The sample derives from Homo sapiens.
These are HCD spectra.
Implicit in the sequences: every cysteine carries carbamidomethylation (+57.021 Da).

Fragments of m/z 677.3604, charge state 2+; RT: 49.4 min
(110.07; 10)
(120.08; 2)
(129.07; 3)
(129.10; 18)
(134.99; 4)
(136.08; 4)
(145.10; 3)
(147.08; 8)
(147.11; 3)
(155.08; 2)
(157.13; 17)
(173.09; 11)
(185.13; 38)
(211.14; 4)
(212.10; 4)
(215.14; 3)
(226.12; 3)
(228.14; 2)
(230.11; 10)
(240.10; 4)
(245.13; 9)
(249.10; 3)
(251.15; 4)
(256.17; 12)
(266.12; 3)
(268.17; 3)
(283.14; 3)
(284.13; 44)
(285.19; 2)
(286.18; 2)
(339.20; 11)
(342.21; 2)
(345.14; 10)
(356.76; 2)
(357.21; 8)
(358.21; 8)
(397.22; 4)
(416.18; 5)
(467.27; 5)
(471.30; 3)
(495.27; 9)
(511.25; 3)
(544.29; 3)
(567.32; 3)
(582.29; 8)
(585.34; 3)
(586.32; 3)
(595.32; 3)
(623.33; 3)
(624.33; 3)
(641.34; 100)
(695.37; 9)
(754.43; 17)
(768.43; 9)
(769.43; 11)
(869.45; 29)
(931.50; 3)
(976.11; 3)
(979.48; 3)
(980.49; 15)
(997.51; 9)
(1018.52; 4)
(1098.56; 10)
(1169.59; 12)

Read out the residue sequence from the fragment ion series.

With m/z 677.3604 and charge 2+, the precursor has a neutral mass of 1352.706 Da.

y ions, from the C-terminus, starting at water plus a proton (19.018):
y1 147.08: +128.06 = Q
y2 284.13: +137.05 = H
y3 397.22: +113.09 = L/I
y4 544.29: +147.07 = F
y5 641.34: +97.05 = P
y6 754.43: +113.09 = L/I
y7 869.45: +115.02 = D
y8 997.51: +128.06 = Q
y9 1098.56: +101.05 = T
y10 1169.59: +71.03 = A
From the last y ion to the whole peptide (MH+): 184.12 = possibly A + L/I

b series (read from the N-terminus; start 1.007, a proton):
b2 185.13: +184.12 = possibly A + L/I
b3 256.17: +71.04 = A
b4 357.21: +101.04 = T

Putting the steps together: <gap 184.12>ATQDLPFLHQ. This is not a full sequence. Each L may be isoleucine.

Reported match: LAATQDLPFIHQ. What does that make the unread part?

The gap of 184.12 is LA, calculated 184.121.
The whole peptide comes to 1352.709 Da, against 1352.706 measured.

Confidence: secure, 99%
Peak identities:
- 110.07: imm H
- 120.08: imm F
- 129.07: y1-H2O
- 145.10: int. AT-CO
- 147.08: y1
- 155.08: int. AT-H2O
- 157.13: a2
- 173.09: int. AT
- 185.13: b2
- 211.14: int. LP
- 212.10: int. TQ-H2O
- 230.11: int. TQ
- 245.13: int. PF
- 251.15: int. IH
- 256.17: b3
- 266.12: y2-H2O
- 284.13: y2
- 339.20: b4-H2O
- 345.14: int. TQD
- 357.21: b4
- 358.21: int. LPF
- 397.22: y3
- 416.18: int. ATQD
- 471.30: int. LPFI
- 495.27: int. PFIH
- 544.29: y4
- 582.29: b6-H2O
- 595.32: b11-H2O 2+
- 641.34: y5
- 695.37: b7-H2O
- 754.43: y6
- 869.45: y7
- 980.49: y8-NH3
- 997.51: y8
- 1098.56: y9
- 1169.59: y10